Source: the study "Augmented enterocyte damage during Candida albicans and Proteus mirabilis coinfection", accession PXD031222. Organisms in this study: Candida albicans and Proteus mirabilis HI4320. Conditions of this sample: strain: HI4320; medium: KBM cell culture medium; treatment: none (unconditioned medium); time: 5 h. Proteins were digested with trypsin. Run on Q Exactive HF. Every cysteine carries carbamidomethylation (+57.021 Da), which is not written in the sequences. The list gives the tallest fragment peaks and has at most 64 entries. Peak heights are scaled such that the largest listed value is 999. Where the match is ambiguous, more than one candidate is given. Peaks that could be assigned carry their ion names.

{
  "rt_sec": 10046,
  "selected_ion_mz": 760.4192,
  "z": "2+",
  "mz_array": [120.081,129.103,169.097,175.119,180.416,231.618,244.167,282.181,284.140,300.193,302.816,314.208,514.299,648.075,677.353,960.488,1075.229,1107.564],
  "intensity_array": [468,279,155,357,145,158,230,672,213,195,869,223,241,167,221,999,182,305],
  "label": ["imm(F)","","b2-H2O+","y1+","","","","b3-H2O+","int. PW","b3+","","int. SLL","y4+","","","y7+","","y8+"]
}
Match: VSLLFPWYPLER
Probability: 99%
Mods: none; Elemental formula: C76H110N16O17; Theoretical neutral mass: 1518.8235 Da; Mass error: +0.2 ppm; Bonds covered: 5 of 11; Organism: Proteus mirabilis; Neutral mass: 1518.824 Da